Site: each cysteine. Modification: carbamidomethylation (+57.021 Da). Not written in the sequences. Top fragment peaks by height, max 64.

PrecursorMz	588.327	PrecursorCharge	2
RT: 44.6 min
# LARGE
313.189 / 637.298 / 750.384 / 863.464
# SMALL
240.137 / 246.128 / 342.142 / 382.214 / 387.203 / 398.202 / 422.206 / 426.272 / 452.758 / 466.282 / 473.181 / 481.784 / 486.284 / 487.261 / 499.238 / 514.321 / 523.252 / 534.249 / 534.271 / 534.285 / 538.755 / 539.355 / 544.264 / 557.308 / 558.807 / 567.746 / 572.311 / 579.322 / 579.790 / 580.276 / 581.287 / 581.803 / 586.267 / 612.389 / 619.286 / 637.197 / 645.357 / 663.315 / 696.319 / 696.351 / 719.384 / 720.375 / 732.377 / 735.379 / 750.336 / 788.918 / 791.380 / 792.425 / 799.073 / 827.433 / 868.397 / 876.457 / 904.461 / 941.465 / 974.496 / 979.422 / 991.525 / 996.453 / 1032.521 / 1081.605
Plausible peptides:
1. AIQILGGTMGSK | 99%
Molecular formula: C50H90N14O16S; Calculated mass: 1174.6380 Da; Share of listed intensity explained: 65%; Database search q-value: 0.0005; Order not shown by the fragments: A1-I2, M9-K12
Ions assigned:
  422.206 y4
  523.252 y5 +T
  580.276 y6 +G
  637.298 y7 +G
  750.384 y8 +L
  863.464 y9 +I
  991.525 y10 +Q
  313.189 b3 +AIQ
  426.272 b4 +I
  539.355 b5 +L
  619.286 y7-H2O
  732.377 y8-H2O
  974.496 y10-NH3
  487.261 y10-H2O^2
  579.322 p-H2O^2

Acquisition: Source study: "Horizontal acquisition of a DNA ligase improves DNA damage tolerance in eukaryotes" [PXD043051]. Species: Adineta vaga. Sample details: material: whole animal soluble protein extract. Proteins were proteolysed with trypsin. Data were collected on timsTOF Pro.